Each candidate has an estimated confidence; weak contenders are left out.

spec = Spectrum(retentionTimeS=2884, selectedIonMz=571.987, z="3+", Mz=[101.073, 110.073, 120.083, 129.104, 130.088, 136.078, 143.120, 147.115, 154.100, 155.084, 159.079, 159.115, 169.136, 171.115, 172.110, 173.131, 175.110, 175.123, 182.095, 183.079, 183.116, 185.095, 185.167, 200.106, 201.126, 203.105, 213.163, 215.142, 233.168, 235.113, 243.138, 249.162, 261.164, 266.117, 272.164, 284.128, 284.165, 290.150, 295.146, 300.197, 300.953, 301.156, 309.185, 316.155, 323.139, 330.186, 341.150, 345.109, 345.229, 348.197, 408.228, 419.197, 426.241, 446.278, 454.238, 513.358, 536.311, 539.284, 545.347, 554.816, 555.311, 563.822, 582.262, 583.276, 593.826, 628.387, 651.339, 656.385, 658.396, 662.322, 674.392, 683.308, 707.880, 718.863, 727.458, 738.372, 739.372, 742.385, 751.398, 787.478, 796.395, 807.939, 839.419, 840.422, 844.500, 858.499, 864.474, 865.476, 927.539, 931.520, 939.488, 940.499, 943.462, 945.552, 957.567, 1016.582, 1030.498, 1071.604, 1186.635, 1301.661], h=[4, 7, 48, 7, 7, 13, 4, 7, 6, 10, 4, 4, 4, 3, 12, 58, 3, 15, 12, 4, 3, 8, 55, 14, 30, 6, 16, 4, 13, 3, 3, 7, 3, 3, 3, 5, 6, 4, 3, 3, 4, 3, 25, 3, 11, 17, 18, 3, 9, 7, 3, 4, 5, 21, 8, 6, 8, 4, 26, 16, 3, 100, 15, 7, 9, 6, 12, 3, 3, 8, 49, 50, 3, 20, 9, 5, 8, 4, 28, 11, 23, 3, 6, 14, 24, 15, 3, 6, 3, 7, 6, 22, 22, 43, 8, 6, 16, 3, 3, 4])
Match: VISLDN(deam)NVMVDRPLK, almost certain
Elemental formula: C74H128N20O24S
Backbone bonds with an ion: 12 of 14
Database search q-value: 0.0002
Measured neutral mass: 1712.939 Da
Order not shown by the fragments: R12-L14
Assignments:
- 129.104: y1-H2O
- 130.088: y1-NH3
- 147.115: y1
- 185.167: a2
- 213.163: b2
- 300.197: b3
- 316.155: internal SLD
- 345.109: internal DN(deam)N
- 513.358: y4
- 536.311: y9(2+)
- 593.826: y10(2+)
- 628.387: y5
- 651.339: y11(2+)
- 707.880: y12(2+)
- 727.458: y6
- 739.372: b7-H2O
- 742.385: y13-H2O(2+)
- 751.398: y13(2+)
- 807.939: y14(2+)
- 839.419: b8-NH3
- 858.499: y7
- 957.567: y8
- 1071.604: y9
- 1186.635: y10
- 1301.661: y11

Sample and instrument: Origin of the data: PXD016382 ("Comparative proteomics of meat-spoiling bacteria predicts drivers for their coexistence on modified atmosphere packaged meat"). Sample details: material: bacterial cells; medium: meat simulation medium; time: exponential growth phase. The proteins had been digested by trypsin. Mass spectrometer: Q Exactive HF-X. Fragmentation method: HCD.